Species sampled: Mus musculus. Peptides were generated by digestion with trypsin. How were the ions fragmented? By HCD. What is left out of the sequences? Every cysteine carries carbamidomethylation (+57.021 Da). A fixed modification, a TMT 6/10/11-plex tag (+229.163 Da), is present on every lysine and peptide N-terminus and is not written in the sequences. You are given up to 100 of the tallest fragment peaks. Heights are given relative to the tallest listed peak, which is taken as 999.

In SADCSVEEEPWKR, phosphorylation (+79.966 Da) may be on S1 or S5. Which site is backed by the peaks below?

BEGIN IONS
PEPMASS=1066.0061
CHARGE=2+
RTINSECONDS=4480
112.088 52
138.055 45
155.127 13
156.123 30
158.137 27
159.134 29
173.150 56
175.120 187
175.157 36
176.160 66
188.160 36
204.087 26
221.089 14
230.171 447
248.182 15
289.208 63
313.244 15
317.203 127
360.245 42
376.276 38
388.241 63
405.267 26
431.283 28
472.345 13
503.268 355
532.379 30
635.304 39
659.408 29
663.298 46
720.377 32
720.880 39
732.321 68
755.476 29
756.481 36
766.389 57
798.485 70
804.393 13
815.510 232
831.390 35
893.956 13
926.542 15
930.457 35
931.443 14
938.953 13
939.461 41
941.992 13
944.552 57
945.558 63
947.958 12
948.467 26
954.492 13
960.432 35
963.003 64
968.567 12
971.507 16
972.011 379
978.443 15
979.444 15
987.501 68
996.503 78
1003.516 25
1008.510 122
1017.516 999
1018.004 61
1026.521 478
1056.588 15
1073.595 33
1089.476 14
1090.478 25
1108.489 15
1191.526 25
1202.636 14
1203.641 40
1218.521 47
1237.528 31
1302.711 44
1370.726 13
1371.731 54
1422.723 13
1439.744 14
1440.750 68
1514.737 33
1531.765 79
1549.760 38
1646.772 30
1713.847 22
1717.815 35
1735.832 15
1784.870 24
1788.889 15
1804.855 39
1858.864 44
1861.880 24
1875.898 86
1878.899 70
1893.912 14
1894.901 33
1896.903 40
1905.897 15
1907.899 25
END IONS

The modification lies on S5, hence SADCS[Phospho]VEEEPWKR. Agreement with b1 at 317.203, b2 at 388.241 and b3 at 503.268 is found for S5 but not for S1.

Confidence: 0.99
Assignments: 175.12 = y1, 532.38 = y2, 815.51 = y4, 944.55 = y5, 1073.60 = y6, 1202.64 = y7, 317.20 = b1, 388.24 = b2, 503.27 = b3, 663.30 = b4, 798.49 = y4-NH3, 926.54 = y5-H2O, 1370.73 = y9-H3PO4, 732.32 = b5-H3PO4, 831.39 = b6-H3PO4, 960.43 = b7-H3PO4, 1089.48 = b8-H3PO4, 1218.52 = b9-H3PO4, 289.21 = a1, 360.25 = a2, 635.30 = a4, 112.09 = R-NH3 immonium, 230.17 = whole tag, 945.56 = y5 iso1